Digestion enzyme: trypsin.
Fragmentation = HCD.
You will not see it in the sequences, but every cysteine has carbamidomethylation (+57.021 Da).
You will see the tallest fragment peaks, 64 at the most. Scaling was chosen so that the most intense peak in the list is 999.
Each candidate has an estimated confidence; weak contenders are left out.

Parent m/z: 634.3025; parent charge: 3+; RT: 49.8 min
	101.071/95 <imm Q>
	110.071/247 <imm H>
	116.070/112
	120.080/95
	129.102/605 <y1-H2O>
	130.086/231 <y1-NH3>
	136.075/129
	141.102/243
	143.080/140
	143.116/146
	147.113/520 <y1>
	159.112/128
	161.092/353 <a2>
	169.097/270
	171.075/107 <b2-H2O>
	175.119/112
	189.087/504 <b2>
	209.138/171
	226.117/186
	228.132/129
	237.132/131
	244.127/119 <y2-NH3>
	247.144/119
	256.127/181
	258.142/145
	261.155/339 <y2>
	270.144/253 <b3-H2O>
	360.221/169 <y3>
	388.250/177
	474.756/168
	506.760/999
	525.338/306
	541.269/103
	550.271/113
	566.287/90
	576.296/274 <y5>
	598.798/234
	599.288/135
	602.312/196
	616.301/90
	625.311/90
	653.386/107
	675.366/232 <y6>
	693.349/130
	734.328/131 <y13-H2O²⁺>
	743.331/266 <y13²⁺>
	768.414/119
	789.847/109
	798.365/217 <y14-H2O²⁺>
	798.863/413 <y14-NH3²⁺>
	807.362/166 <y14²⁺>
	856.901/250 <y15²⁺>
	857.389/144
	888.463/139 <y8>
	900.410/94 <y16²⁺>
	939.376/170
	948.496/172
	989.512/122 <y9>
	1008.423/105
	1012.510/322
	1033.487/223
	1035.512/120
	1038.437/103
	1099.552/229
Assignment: TSVQEDDHTNVVSEVNK (prob. 99%)
Modified residues: none; Mass error: +2.4 ppm; Bonds covered: 11 of 16
Further peaks fit a co-eluting peptide: APSPM(ox)DQPPAIK (2+, m/z 634.32): b2 169.097, b3 256.127, y5 525.338, y7 768.414, y9 1012.510